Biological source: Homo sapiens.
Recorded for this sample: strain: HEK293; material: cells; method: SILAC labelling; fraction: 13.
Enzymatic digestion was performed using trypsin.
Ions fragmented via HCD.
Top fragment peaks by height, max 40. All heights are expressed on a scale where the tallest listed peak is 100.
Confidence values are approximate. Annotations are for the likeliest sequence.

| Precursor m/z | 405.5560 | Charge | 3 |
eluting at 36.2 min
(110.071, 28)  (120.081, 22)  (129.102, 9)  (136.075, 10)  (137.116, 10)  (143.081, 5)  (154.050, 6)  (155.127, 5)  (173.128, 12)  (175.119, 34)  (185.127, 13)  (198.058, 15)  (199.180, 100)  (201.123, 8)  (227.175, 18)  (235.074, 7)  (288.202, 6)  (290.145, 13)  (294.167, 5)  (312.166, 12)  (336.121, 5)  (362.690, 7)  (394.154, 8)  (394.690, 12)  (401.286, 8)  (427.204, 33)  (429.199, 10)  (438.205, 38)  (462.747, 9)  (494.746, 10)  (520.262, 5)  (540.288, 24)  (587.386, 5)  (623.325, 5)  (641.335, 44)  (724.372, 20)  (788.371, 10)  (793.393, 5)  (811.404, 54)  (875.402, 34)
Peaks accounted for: 175.119 (y1); 290.145 (y2); 427.204 (y3); 540.288 (y4); 641.335 (y5); 788.371 (y6); 394.690 (y6²⁺); 875.402 (y7); 438.205 (y7²⁺); 494.746 (y8²⁺); 227.175 (b2); 623.325 (y5-H2O); 312.166 (y5-H2O²⁺); 724.372 (y6-CH4SO); 362.690 (y6-CH4SO²⁺); 811.404 (y7-CH4SO); 429.199 (y7-H2O²⁺); 462.747 (y8-CH4SO²⁺); 199.180 (a2); 173.128 (int(IS-CO)); 201.123 (int(IS)); 235.074 (int(SM(+15.99))); 336.121 (int(SM(+15.99)T)); 110.071 (imm H)
Proposed sequence: LIISM(+15.99)TLHDR (confidence 0.99)
Theoretical neutral mass: 1213.6489 Da; Bonds covered: 8 of 9; Protein: Unconventional myosin-IXb (MYO9B, Q13459); Position in protein: 801-810; Neutral mass: 1213.646 Da; Residues the ladder does not order: none